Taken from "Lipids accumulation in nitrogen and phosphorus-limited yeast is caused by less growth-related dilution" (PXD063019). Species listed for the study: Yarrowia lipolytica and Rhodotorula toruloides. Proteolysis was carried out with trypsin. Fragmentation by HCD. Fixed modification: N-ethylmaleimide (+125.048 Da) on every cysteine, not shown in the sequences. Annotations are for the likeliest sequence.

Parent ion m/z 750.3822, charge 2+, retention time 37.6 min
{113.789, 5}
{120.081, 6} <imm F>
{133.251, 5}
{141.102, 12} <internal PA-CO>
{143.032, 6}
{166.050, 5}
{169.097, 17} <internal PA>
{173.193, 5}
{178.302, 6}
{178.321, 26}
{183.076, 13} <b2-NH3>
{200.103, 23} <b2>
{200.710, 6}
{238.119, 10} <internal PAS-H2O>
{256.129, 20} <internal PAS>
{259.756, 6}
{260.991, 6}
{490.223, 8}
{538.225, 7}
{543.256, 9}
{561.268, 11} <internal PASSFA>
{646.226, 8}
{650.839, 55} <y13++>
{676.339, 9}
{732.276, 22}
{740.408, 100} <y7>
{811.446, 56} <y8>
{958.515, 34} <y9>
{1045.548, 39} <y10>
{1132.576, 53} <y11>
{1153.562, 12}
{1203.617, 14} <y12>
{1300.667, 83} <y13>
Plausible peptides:
#1 AQPASSFAPTAAQPR (99%)
Modifications: none; Formula: C65H102N20O21; Monoisotopic mass: 1498.7528 Da; Explained intensity: 78%; Backbone bonds with an ion: 7 of 14; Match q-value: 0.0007; From protein: BY PROTMAP: gi|472580433|gb|EMS18233.1| chromatin structure-remodeling complex protein Rsc1 [Rhodosporidium toruloides NP11] gi|647395148|emb|CDR36354.1| RHTO0S02e00848g1_1 [Rhodosporidium toruloides] (FGENESH: predicted gene_1.426, A0A0K3C7U3); Position in protein: 655-669; Organism: Rhodotorula toruloides; Observed mass: 1498.750 Da; Stretches of unproven order: A1-Q2, P9-R15